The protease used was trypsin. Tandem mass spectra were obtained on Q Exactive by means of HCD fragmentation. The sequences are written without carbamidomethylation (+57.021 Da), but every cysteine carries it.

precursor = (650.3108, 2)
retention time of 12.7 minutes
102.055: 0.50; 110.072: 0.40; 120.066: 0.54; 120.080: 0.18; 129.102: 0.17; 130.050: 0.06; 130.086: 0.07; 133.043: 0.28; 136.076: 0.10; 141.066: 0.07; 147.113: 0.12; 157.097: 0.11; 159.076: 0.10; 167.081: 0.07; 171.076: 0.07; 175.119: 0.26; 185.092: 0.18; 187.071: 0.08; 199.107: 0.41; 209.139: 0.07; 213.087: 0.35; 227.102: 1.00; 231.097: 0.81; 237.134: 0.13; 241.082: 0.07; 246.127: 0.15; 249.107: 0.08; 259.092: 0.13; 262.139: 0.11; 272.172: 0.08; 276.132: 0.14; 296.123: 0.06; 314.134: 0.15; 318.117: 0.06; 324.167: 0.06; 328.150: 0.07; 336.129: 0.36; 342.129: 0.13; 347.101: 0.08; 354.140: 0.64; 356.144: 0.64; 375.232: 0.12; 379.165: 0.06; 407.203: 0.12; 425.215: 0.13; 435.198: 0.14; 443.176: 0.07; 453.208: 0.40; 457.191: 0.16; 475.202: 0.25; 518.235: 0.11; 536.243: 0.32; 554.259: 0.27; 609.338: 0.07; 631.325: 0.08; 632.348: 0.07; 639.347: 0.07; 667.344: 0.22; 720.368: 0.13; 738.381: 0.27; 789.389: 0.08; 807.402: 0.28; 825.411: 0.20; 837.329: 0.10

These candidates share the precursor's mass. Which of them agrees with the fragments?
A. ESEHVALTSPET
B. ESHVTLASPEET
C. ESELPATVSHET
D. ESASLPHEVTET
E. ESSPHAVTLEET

Which one? B, ESHVTLASPEET.

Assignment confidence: almost certain
Fragment ions: y1 +T at 120.07 | y2 +E at 249.11 | y4 +PE at 475.20 | b3 +ESH at 354.14 | b4 +V at 453.21 | b5 +T at 554.26 | b6 +L at 667.34 | b7 +A at 738.38 | b8 +S at 825.41 | y2-H2O at 231.10 | y4-H2O at 457.19 | b3-H2O at 336.13 | b4-H2O at 435.20 | b5-H2O at 536.24 | b7-H2O at 720.37 | b8-H2O at 807.40 | a1 at 102.06 | a4 at 425.22 | a6 at 639.35 | int AS-H2O at 141.07 | int SP-CO at 157.10 | int AS at 159.08 | int SP-H2O at 167.08 | int SP at 185.09 | int PE-CO at 199.11 | int HV-CO at 209.14 | int PE at 227.10 | int HV at 237.13 | int EE-H2O at 241.08 | int EE at 259.09 | int SPE-H2O at 296.12 | int SPE at 314.13 | int SHV at 324.17 | int PEE at 356.14 | int SPEE at 443.18 | immonium H at 110.07